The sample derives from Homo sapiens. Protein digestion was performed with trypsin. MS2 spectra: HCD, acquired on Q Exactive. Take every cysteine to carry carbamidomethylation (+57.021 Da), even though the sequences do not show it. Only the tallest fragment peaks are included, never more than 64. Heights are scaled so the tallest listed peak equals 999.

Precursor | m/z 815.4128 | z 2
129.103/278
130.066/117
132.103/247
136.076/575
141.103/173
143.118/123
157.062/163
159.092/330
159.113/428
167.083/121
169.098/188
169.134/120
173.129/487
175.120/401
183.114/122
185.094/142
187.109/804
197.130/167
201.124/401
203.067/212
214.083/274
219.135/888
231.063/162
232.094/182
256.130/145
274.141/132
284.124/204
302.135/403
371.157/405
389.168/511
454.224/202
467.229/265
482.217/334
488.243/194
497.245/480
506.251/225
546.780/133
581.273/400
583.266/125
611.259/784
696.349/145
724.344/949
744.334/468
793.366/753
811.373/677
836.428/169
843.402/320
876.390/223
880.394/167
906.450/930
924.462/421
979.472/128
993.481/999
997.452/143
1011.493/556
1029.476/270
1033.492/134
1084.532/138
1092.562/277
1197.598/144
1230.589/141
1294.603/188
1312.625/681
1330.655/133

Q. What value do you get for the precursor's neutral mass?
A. 1628.811 Da [(m/z − 1.00728) × 2].

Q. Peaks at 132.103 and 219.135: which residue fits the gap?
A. The gap comes to 87.032. The residue that fits is serine (S), residue mass 87.032.

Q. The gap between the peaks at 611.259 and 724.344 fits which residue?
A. The interval measures 113.085 and matches leucine or isoleucine (L/I), residue mass 113.084.

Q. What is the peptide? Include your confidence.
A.
1. ASWHELSISVSDVSL (0.99)

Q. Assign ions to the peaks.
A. 132.103 [y1], 159.092 [imm(W)], 159.113 [int SV-CO], 169.098 [int SV-H2O], 187.109 [int SV], 201.124 [y2-H2O], 203.067 [int SD], 219.135 [y2], 256.130 [int SVS-H2O], 274.141 [int SVS], 284.124 [int VSD-H2O], 302.135 [int VSD], 389.168 [int SVSD], 454.224 [a4], 467.229 [int HELS], 482.217 [b4], 497.245 [b9-H2O++], 506.251 [b9++], 546.780 [b10-H2O++], 583.266 [a5], 611.259 [b5], 696.349 [a6], 724.344 [b6], 793.366 [b7-H2O], 811.373 [b7], 906.450 [b8-H2O], 924.462 [b8], 993.481 [b9-H2O], 1011.493 [b9], 1092.562 [b10-H2O], 1197.598 [b11], 1294.603 [b12-H2O], 1312.625 [b12]

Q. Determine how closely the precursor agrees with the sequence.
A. Against the calculated m/z of 815.4096, the error is +4.0 ppm.

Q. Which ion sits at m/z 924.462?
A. mz=924.462; ion=b8; description=the first 8 residues (ASWHELSI), charge 1+